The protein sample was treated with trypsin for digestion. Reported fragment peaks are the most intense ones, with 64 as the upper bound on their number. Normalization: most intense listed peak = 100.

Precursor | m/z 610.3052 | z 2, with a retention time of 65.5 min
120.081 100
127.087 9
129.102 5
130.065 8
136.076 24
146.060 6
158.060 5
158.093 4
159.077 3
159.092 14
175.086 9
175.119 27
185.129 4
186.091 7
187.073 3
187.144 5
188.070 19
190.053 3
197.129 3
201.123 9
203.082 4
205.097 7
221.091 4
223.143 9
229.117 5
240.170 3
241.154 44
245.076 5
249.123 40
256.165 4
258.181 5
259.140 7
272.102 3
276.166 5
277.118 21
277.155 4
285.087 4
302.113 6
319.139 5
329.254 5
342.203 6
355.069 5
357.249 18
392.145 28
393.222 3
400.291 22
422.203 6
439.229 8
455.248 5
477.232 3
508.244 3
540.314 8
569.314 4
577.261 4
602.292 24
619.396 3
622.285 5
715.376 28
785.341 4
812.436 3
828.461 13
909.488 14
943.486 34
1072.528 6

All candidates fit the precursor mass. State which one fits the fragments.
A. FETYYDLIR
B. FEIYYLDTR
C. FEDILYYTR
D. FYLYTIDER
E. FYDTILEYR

Candidate C, FEDILYYTR.

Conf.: 99%
Peak labels: 120.08 (Imm-F); 136.08 (Imm-Y); 158.09 (y_1-NH3); 175.12 (y_1); 201.12 (int. DI-CO); 229.12 (int. DI); 245.08 (int. ED); 249.12 (a_2); 259.14 (y_2-NH3); 276.17 (y_2); 277.12 (b_2); 277.16 (int. LY); 342.20 (int. DIL); 392.15 (b_3); 422.20 (y_3-NH3); 439.23 (y_3); 602.29 (y_4); 715.38 (y_5); 828.46 (y_6); 943.49 (y_7); 1072.53 (y_8)